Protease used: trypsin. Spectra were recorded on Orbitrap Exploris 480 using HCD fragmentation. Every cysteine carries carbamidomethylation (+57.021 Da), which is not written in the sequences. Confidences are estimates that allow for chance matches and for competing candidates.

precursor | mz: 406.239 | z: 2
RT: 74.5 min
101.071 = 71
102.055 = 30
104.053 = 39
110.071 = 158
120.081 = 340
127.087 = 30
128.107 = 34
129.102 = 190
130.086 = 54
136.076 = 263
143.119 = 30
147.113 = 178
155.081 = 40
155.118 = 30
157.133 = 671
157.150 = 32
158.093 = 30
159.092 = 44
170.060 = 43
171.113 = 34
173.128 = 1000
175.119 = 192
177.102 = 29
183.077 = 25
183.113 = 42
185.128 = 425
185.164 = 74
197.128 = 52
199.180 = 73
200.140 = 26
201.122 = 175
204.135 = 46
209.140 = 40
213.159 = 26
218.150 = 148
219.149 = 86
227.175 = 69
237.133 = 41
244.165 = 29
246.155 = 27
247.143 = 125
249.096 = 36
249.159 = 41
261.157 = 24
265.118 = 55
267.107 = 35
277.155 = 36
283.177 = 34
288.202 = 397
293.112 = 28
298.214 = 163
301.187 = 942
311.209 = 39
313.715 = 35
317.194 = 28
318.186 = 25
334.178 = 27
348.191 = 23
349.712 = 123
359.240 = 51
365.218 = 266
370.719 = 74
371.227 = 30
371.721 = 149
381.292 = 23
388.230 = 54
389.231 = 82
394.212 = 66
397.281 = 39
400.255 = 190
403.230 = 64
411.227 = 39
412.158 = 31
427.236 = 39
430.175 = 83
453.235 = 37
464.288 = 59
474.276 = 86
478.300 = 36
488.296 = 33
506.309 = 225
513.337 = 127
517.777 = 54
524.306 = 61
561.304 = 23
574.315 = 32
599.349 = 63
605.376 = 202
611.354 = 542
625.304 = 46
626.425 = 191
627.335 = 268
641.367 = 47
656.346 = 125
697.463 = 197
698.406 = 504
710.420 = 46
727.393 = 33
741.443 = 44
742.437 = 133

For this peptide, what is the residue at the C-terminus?
The residue is lysine (K).

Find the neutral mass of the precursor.
810.463 Da, from (m/z − 1.00728) × 2.

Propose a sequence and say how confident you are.
TVFVFAK (near certain)

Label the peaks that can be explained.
[(173.128, "a2"), (611.354, "y5"), (120.081, "imm. F"), (365.218, "y3"), (129.102, "y1-H2O"), (147.113, "y1"), (201.122, "b2"), (218.150, "y2"), (394.212, "int FVF"), (464.288, "y4"), (130.086, "y1-NH3"), (710.420, "y6"), (183.113, "b2-H2O"), (200.140, "y2-H2O"), (348.191, "b3")]
Likely interfering peptide: IAILVPGK [z=2] - b2 185.128, y2 204.135, b3 298.214, y3 301.187, y4 400.255, y5 513.337, y6 626.425, y7 697.463